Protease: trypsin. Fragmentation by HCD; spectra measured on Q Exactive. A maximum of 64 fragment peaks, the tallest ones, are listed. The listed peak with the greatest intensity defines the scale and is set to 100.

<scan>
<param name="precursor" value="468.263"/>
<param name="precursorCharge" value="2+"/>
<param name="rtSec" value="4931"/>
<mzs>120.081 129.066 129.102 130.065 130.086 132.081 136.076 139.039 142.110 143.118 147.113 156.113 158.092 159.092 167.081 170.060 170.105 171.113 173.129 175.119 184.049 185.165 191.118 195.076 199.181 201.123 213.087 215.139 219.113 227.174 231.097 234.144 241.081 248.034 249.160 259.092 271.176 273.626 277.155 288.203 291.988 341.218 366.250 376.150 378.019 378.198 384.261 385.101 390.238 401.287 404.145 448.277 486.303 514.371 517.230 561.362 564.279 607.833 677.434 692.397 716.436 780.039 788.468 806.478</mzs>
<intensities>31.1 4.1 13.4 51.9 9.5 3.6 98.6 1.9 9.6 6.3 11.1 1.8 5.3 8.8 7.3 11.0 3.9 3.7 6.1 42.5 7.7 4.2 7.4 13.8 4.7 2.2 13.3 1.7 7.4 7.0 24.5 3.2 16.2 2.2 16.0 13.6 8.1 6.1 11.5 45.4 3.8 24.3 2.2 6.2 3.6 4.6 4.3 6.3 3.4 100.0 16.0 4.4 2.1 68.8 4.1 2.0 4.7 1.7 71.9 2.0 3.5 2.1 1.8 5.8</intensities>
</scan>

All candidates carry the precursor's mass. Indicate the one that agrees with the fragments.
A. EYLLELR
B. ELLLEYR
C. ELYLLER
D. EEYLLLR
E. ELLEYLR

D, that is, EEYLLLR. Matched b and y ions by option: 3 for A, 2 for B, 2 for C, 7 for D and 3 for E.

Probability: 0.99
Fragment ions:
ion	m/z
y3	401.29
Imm-Y	136.08
y5	677.43
y4	514.37
y2	288.20
y1	175.12
a2	231.10
b2-H2O	241.08
int(YL-CO)	249.16
b3-H2O	404.15
b2	259.09
int(YL)	277.16
y2-NH3	271.18
int(LL)	227.17
y6	806.48
y1-NH3	158.09
int(LL-CO)	199.18
y3-NH3	384.26
b4-H2O	517.23
int(YLL)	390.24
y6-H2O	788.47